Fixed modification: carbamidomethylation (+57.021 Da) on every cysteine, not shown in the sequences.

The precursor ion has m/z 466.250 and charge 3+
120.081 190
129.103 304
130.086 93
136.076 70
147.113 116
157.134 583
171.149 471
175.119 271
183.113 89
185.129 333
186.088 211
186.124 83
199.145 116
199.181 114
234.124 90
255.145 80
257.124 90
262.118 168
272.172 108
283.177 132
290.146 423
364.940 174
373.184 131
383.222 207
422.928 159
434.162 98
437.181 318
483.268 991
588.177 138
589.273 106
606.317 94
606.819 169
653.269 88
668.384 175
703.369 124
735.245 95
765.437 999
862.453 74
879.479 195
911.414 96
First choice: LAAN[Deamidated]FNPGKPNPR
Confidence in the match: 0.95
Modifications: deamidation on N4
Elemental formula: C62H97N19O18
Monoisotopic mass: 1395.7259 Da
Protein: Transport and Golgi organization protein 6 homolog (TANGO6, Q9C0B7)
Precursor neutral mass: 1395.728 Da
Order taken from the database: L1-A2, A3-F5, G8-K9, P10-N11
Fragment annotation: 120.081: imm F, 157.134: a2, 175.119: y1, 185.129: b2, 186.124: internal GK, 234.124: internal FN-CO, 255.145: y2-NH3, 262.118: internal FN, 272.172: y2, 283.177: internal PGK, 383.222: y7^2+, 483.268: y4, 668.384: y6, 765.437: y7, 862.453: y8-NH3, 879.479: y8

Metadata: The sample was obtained from Homo sapiens. The peptides come from proteins digested with trypsin. Fragmentation: HCD.